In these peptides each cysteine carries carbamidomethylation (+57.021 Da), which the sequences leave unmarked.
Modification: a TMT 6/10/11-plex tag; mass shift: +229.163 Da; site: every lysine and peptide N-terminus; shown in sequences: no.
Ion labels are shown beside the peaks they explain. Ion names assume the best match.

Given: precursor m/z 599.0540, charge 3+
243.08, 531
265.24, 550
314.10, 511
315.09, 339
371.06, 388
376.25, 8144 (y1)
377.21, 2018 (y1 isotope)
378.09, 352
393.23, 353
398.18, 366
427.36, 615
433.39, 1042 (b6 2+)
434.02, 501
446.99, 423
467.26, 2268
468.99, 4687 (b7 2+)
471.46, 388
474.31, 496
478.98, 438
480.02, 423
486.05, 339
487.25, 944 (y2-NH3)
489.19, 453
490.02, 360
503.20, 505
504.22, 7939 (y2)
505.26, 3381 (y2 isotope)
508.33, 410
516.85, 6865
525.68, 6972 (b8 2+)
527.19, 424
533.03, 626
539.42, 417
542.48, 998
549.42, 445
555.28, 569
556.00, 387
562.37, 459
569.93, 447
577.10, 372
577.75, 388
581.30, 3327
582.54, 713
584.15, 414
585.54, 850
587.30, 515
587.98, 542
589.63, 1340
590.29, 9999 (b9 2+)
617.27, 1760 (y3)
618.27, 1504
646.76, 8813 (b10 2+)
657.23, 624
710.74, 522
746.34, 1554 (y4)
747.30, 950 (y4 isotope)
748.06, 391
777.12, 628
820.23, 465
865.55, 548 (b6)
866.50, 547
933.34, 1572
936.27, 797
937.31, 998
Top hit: QLPLLAAIEIQK 0.99
Bonds covered: 6 of 11
Precursor neutral mass: 1794.140 Da

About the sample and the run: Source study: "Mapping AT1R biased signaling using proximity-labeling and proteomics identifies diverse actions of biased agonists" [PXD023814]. Origin (species): Homo sapiens. Enzymatic digestion was performed using trypsin. Fragmentation was carried out by CID. Fragments were measured at unit resolution, so match them within 0.5 m/z.